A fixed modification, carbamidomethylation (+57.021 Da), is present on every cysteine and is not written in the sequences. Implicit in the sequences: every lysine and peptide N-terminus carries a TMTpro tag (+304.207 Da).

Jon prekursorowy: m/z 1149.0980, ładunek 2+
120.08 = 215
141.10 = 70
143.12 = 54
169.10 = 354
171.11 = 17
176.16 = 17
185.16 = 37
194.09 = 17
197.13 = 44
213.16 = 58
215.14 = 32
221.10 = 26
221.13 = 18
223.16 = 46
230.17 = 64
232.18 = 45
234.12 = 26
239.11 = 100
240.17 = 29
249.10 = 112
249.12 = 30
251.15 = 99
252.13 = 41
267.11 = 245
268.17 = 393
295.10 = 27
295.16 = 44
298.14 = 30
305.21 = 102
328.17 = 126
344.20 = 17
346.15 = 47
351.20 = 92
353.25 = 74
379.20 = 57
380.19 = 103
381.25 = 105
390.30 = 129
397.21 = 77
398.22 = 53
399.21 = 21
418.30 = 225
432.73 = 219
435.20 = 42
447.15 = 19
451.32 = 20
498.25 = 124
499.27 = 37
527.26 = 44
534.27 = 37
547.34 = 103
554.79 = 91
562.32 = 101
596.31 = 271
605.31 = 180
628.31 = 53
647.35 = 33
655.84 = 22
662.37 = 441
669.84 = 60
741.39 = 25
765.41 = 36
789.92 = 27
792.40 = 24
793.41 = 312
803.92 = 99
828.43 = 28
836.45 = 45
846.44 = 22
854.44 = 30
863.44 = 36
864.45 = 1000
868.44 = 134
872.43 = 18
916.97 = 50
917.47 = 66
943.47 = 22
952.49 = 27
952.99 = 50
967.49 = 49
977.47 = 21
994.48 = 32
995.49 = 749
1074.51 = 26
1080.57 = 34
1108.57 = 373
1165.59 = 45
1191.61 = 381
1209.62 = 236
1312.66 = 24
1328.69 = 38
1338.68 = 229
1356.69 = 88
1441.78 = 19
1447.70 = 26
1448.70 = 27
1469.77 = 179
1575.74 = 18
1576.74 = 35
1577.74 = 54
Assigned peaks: 295.16 = y2+ +LY | 562.32 = y5+ +PAV | 828.43 = y7+ +HE | 418.30 = b1+ +I | 547.34 = b2+ +E | 662.37 = b3+ +D | 793.41 = b4+ +M | 864.45 = b5+ +A | 995.49 = b6+ +M | 1108.57 = b7+ +L | 1209.62 = b8+ +T | 1356.69 = b9+ +F | 1469.77 = b10+ +L | 803.92 = b11++ +H | 868.44 = b12++ +E | 916.97 = b13++ +P | 952.49 = b14++ +A | 846.44 = b5-H2O+ | 977.47 = b6-H2O+ | 1191.61 = b8-H2O+ | 1338.68 = b9-H2O+ | 943.47 = b14-H2O++ | 390.30 = a1+ | 765.41 = a4+ | 836.45 = a5+ | 967.49 = a6+ | 1080.57 = a7+ | 1328.69 = a9+ | 1441.78 = a10+ | 141.10 = internal PA-CO | 143.12 = internal AV-CO | 169.10 = internal PA | 171.11 = internal AV | 185.16 = internal VL-CO | 197.13 = internal LT-H2O | 213.16 = internal VL | 215.14 = internal LT | 221.13 = internal TF-CO | 223.16 = internal LH-CO | 239.11 = internal HE-CO | 249.10 = internal HE-H2O | 249.12 = internal TF | 251.15 = internal LH | 267.11 = internal HE | 268.17 = internal PAV | 298.14 = internal EPA | 380.19 = internal LHE | 381.25 = internal PAVL | 397.21 = internal EPAV | 398.22 = internal FLH | 435.20 = internal HEPA | 447.15 = internal EDMA | 499.27 = internal TFLH | 527.26 = internal FLHE | 120.08 = imm(F) | 305.21 = tag ion | 917.47 = b13++ isotope | 952.99 = b14++ isotope
Top candidate: IEDMAMLTFLHEPAVLY
Confidence: near certain, 99%
Alternative assignments: -
Modifications: only the fixed ones
Molecular formula: C100[13C]7H166N20[15N]2O29S2
Monoisotopic mass: 2296.1808 Da
Precursor mass error: +0.3 ppm
Intensity explained: 77%
Cleavages seen: 15 of 16
Neutral mass: 2296.181 Da

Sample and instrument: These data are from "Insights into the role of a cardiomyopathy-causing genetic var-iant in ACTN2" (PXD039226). Sample origin: Mus musculus. Sample details: strain: C57BL/6J; material: embryonic heart ventricle; time: embryonic day 15.5; multiplexed genotypes: wild type and homozygous Actn2 p.Met228Thr (6 each). Proteins were cut into peptides with trypsin. Measured on Q Exactive HF.